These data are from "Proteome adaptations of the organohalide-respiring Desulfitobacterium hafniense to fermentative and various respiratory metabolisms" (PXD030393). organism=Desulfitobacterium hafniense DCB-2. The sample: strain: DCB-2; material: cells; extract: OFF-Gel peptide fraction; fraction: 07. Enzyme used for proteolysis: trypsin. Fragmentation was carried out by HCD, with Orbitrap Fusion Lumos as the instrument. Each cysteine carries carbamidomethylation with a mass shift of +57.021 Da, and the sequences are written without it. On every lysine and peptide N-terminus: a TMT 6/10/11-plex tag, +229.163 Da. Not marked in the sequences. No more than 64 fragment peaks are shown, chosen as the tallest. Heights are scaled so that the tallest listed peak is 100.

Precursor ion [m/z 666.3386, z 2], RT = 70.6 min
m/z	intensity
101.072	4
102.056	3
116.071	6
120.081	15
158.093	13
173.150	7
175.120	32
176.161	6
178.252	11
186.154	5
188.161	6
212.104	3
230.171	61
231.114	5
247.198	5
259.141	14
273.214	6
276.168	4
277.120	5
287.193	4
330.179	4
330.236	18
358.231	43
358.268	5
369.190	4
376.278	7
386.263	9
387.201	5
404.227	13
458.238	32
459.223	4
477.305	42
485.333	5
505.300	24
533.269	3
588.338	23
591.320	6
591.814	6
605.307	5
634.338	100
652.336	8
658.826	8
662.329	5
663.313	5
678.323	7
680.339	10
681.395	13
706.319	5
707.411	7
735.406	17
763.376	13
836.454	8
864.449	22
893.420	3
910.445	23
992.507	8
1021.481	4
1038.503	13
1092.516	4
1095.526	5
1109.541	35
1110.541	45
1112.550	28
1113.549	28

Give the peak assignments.
101.072 is Q immonium; 102.056 is E immonium; 120.081 is F immonium; 158.093 is y1-NH3; 175.120 is y1; 230.171 is intact tag; 259.141 is y2-NH3; 276.168 is y2; 330.236 is a1; 358.231 is b1; 387.201 is y3-NH3; 404.227 is y3; 477.305 is a2; 505.300 is b2; 533.269 is y4; 588.338 is b3-CH4SO; 634.338 is parent-CH4SO^2; 652.336 is b3; 662.329 is y5-H2O; 663.313 is y5-NH3; 680.339 is y5; 735.406 is b4-CH4SO; 763.376 is y6-CH4SO; 864.449 is b5-CH4SO; 910.445 is b5-H2O; 992.507 is b6-CH4SO; 1038.503 is b6-H2O

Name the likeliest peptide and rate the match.
QFM(+15.99)FEQTR
Assignment confidence: 0.99
Other candidates: nothing close

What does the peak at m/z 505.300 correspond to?
For m/z 505.300, the assignment is b2: the first 2 residues (QF), charge 1+.

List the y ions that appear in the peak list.
y1, y2, y3, y4 and y5.